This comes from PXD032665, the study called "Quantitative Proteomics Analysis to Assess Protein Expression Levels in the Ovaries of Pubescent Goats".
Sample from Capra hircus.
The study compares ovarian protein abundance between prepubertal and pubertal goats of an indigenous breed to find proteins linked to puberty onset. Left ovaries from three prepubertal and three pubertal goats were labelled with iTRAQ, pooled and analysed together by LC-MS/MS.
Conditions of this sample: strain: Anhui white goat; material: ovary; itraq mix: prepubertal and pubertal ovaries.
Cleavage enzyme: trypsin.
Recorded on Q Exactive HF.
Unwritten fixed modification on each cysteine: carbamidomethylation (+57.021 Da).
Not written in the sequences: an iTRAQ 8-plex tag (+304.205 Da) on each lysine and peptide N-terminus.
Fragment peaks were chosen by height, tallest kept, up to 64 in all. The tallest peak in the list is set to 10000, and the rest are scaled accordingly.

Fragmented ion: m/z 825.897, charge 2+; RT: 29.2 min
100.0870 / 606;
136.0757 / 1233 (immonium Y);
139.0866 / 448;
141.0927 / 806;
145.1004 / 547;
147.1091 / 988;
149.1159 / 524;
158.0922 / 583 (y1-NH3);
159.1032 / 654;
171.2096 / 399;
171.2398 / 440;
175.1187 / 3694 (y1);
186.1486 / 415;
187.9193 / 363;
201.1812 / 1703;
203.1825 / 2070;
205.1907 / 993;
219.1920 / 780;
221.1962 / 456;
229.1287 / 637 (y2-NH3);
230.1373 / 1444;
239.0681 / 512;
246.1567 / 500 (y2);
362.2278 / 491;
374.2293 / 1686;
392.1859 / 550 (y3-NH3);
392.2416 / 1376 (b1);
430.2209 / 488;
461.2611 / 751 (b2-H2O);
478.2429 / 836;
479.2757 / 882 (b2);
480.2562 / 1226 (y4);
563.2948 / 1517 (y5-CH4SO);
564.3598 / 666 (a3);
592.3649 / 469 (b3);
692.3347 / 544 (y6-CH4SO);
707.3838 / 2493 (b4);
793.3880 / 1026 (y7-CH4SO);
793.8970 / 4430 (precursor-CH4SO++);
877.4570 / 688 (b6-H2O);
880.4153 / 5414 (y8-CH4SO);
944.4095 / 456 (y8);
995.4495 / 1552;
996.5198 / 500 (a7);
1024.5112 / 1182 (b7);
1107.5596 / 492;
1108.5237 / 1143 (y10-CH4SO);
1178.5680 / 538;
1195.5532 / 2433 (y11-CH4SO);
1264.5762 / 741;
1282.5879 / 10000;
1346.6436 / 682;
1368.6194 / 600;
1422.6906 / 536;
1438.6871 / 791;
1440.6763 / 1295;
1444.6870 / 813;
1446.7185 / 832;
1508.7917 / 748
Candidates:
* SSLDSTEM(ox)AYAR	confident, 99%
Formula: C61[13C]7H111N18[15N]O26S; Theoretical neutral mass: 1649.7874 Da; Bond coverage: 8 of 11; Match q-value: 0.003; Measured neutral mass: 1649.779 Da; Stretches of unproven order: S5-E7, A9-Y10